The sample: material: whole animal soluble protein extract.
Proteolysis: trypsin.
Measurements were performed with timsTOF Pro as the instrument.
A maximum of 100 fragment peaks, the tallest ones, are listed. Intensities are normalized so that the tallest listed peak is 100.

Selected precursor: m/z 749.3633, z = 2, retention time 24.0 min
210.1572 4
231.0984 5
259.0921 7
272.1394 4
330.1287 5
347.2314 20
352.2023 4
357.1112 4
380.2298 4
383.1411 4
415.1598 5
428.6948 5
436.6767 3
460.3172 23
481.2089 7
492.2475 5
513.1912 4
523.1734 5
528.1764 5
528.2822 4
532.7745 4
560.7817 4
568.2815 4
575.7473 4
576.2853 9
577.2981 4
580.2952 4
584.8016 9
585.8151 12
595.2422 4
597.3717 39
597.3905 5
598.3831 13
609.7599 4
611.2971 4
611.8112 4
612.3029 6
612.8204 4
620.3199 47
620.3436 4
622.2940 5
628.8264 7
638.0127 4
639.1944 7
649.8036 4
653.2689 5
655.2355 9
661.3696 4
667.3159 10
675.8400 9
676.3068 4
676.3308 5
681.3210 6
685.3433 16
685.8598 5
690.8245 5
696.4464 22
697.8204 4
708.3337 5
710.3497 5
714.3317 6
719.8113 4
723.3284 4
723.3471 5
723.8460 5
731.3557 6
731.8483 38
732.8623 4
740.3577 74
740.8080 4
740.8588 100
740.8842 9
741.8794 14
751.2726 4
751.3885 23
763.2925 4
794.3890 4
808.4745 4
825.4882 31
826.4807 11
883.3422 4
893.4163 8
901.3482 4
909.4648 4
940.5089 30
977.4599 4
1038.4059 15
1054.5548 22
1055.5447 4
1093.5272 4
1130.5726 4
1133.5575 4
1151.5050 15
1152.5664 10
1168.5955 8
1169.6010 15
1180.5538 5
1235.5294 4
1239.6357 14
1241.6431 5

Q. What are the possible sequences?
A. EEANNDEVHLTVK
ID confidence: near certain, 99%
Next best: nothing close

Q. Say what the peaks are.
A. 231.0984 is a2 | 259.0921 is b2 | 330.1287 is b3 | 347.2314 is y3 | 415.1598 is int. ANND | 460.3172 is y4 | 576.2853 is y10-NH3²⁺ | 584.8016 is y10²⁺ | 597.3717 is y5 | 611.8112 is y11-NH3²⁺ | 620.3199 is y11²⁺ | 655.2355 is b6-H2O | 667.3159 is b12-H2O²⁺ | 675.8400 is y12-H2O²⁺ | 676.3068 is b12²⁺ | 676.3308 is y12-NH3²⁺ | 696.4464 is y6 | 740.3577 is prec-H2O²⁺ | 740.8588 is prec-NH3²⁺ | 825.4882 is y7 | 883.3422 is b8-H2O | 901.3482 is b8 | 940.5089 is y8 | 1038.4059 is b9 | 1054.5548 is y9 | 1151.5050 is b10 | 1168.5955 is y10 | 1235.5294 is b11-NH3 | 1239.6357 is y11

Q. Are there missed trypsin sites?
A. No, none.

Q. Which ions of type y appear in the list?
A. y3, y4, y5, y6, y7, y8, y9, y10 and y11.

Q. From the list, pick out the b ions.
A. b2, b3, b8, b9, b10 and b12.